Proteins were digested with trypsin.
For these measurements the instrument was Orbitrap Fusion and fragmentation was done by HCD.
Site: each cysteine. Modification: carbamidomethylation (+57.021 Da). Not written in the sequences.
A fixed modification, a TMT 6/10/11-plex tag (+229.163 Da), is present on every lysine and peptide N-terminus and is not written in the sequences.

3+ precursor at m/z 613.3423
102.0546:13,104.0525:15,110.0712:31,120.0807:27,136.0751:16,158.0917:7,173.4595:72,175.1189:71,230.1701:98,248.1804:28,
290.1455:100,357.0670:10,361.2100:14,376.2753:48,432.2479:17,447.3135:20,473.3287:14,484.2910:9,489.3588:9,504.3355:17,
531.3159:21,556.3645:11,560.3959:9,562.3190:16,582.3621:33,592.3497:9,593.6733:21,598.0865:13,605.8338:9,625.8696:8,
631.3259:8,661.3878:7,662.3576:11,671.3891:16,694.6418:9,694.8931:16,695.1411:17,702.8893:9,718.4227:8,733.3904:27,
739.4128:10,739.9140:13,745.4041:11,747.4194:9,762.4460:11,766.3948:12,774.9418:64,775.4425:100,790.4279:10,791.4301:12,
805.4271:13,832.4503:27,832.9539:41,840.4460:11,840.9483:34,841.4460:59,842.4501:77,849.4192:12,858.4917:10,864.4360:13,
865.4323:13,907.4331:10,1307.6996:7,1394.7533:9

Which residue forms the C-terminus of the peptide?
R, that is, arginine.

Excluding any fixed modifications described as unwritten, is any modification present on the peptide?
No, nothing to report.

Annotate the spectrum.
175.1189	y1
290.1455	y2
1307.6996	y9
739.4128	y11^2
361.2100	b1
432.2479	b2
531.3159	b3
662.3576	b4
733.3904	b5
864.4360	b6
774.9418	b10^2
832.4503	b11^2
158.0917	y1-NH3
745.4041	y4-NH3
858.4917	y5-NH3
104.0525	imm. M
230.1701	cleaved tag
739.9140	y11^2 13C
775.4425	b10^2 13C
832.9539	b11^2 13C
865.4323	b6 13C

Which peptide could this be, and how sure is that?
- MAVMAMVIKDDR (high, 99%)

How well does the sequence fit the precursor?
Computed m/z 613.3416, giving +1.1 ppm error.

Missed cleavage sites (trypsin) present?
No cut occurred after K9, so the count is 1.

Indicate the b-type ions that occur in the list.
b1, b2, b3, b4, b5, b6, b10 and b11.

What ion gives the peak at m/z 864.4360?
Identity of m/z 864.4360: b6 - the first 6 residues (MAVMAM), charge 1+.